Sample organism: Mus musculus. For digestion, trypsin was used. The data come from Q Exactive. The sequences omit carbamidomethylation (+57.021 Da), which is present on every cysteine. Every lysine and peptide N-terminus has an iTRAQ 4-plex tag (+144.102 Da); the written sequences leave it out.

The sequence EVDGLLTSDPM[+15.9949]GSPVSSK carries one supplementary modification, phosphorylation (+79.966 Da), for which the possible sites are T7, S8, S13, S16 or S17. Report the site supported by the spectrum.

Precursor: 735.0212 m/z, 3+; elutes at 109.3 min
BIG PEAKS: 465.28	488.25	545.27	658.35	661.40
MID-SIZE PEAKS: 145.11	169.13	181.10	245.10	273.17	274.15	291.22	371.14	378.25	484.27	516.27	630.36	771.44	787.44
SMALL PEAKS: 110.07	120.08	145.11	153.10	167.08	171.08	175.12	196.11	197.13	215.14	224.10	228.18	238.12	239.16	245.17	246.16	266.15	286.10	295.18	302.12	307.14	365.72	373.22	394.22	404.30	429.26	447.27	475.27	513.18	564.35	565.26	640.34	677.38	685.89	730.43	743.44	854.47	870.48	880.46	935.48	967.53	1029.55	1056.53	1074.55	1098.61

Ion evidence (y3 at 465.28, y4 at 564.35 and y5 at 661.40) fits S13, not S16. The signal assigned to y2 at 378.25, y3 at 465.28 and y5 at 661.40 is compatible with S13 and not with S17. Judged by y9^2+ at 565.26 and b9 at 1074.55, the fit is to S13 and not to S8. The modification is on S13: EVDGLLTSDPM[+15.9949]GS[+79.9663]PVSSK.

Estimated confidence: almost certain
Matched peaks:
* 145.11 = cleaved tag
* 169.13 = int PV-CO
* 197.13 = int PV
* 215.14 = int LT
* 245.10 = int PM[+15.9949]
* 246.16 = a1
* 274.15 = b1
* 291.22 = y1
* 302.12 = int PM[+15.9949]G
* 365.72 = y6-H3PO4^2+
* 373.22 = b2
* 378.25 = y2
* 394.22 = y7-H3PO4^2+
* 447.27 = y3-H2O
* 465.28 = y3
* 488.25 = b3
* 516.27 = y9-H3PO4^2+
* 545.27 = b4
* 564.35 = y4
* 565.26 = y9^2+
* 630.36 = a5
* 640.34 = b5-H2O
* 658.35 = b5
* 661.40 = y5
* 730.43 = y6-H3PO4
* 743.44 = a6
* 771.44 = b6
* 787.44 = y7-H3PO4
* 854.47 = b7-H2O
* 1056.53 = b9-H2O
* 1074.55 = b9